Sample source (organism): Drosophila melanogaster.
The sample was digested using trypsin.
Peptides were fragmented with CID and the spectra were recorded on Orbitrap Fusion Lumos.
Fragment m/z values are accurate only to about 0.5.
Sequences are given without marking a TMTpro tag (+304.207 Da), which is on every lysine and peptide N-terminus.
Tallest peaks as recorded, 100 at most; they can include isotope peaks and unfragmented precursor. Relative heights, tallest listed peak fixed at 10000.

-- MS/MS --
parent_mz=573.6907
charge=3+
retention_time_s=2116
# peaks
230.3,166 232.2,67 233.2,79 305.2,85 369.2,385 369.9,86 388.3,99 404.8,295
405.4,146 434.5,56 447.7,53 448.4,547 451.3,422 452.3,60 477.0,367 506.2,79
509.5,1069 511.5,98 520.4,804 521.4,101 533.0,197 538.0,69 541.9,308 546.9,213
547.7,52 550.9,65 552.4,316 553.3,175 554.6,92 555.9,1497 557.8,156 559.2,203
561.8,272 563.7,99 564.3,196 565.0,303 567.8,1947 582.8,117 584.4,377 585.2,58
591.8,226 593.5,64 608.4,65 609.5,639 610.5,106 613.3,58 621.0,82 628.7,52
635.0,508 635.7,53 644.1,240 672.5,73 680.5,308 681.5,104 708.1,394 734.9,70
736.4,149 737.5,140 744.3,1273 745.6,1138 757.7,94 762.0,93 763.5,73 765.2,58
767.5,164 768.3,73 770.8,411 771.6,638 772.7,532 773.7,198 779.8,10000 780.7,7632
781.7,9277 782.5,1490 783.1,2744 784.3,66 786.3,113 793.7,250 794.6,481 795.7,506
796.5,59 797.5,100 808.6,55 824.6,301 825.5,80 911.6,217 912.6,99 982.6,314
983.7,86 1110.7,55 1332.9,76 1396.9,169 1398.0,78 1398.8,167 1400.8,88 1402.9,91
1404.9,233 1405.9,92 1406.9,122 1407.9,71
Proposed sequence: KASGSAGTK [confident]
Modifications: only the fixed ones | Precursor mass error: -0.3 ppm | Bonds covered: 8 of 8 | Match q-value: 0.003 | Neutral mass: 1718.050 Da | Order taken from the database: none
Peak assignments:
ion	m/z
y1	451.3
y2	552.4
y3	609.5
y4	680.5
y6	824.6
y7	911.6
y8	982.6
b1++	369.2
b3++	448.4
b4++	477.0
b5++	520.4
b6++	555.9
b7++	584.4
b8++	635.0
b6-H2O++	546.9
precursor-H2O+++	567.8
y1 isotope	452.3
y3 isotope	610.5
y4 isotope	681.5
y6 isotope	825.5
y7 isotope	912.6
y8 isotope	983.7